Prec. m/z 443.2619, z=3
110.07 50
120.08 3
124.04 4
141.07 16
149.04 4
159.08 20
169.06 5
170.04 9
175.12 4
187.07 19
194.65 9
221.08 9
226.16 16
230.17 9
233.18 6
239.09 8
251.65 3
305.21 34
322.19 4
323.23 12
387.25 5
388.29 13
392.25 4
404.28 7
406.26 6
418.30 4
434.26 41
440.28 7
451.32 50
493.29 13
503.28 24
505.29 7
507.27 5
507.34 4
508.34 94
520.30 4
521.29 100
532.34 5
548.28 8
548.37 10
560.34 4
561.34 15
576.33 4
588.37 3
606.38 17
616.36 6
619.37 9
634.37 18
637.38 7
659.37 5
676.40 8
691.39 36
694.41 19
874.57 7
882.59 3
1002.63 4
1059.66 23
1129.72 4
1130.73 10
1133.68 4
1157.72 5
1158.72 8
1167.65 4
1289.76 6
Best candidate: (+304.21)-ESIGEGK(+304.21)
Estimated confidence: high, 99%
Mods: a TMTpro tag on the N-terminus and a TMTpro tag on K7 | Molecular formula: C45[13C]14H100N10[15N]4O19 | Monoisotopic mass: 1326.7640 Da | Cleavages seen: 6 of 6 | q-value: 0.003 | Protein: Myelin-oligodendrocyte glycoprotein (Mog, Q63345) | Location: 101-107 | Precursor neutral mass: 1326.764 Da
Labelled peaks: 159.08 [int(GE-CO)]; 169.06 [int(GE-H2O)]; 187.07 [int(GE)]; 226.16 [y1(2+)]; 305.21 [cleaved tag]; 406.26 [a1]; 434.26 [b1]; 451.32 [y1]; 493.29 [a2]; 503.28 [b2-H2O]; 508.34 [y2]; 521.29 [b2]; 606.38 [a3]; 616.36 [b3-H2O]; 619.37 [y3-H2O]; 634.37 [b3]; 637.38 [y3]; 676.40 [y4-H2O]; 691.39 [b4]; 694.41 [y4]

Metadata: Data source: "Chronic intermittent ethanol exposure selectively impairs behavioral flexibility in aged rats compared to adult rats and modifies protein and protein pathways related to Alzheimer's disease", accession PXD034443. Organism: Rattus norvegicus. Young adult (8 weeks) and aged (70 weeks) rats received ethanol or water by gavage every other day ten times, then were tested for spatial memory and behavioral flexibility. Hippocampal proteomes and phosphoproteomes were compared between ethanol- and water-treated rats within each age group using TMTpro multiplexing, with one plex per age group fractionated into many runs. Recorded for this sample: material: hippocampus; time: aged (70 weeks old at start); tmt mix: ethanol gavage and water gavage rats; fraction: 19. Digestion of the proteins employed trypsin. Spectrometer: Q Exactive HF.